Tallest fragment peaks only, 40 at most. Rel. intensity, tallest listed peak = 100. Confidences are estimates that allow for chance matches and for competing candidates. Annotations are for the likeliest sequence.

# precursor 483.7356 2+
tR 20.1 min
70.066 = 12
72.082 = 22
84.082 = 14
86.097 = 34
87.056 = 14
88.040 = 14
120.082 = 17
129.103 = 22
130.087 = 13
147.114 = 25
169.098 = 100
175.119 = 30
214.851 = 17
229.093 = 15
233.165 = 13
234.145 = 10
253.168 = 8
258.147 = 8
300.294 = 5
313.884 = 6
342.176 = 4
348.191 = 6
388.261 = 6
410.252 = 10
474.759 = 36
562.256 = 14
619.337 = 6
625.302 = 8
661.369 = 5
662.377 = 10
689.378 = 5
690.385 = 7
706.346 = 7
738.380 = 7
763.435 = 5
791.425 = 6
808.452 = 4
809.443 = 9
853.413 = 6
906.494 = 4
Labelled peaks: y1 147.11, y2 234.15, y5 625.30, y6 738.38, b2 229.09, b3 342.18, y1-H2O 129.10, y1-NH3 130.09, a1 87.06, Imm-K-NH3 84.08, Imm-L/I 86.10
First choice: NNLNNYSK
Reliability: very strong
Modified residues: none
Theoretical neutral mass: 965.4567 Da
Bonds covered: 4 of 7
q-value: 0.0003
Residues the ladder does not order: N4-Y6

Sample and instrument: This sample is of Plasmodium falciparum 3D7 origin. The sample: strain: 3D7. The protein sample was treated with trypsin for digestion. For these measurements the instrument was Q Exactive HF-X and fragmentation was done by HCD.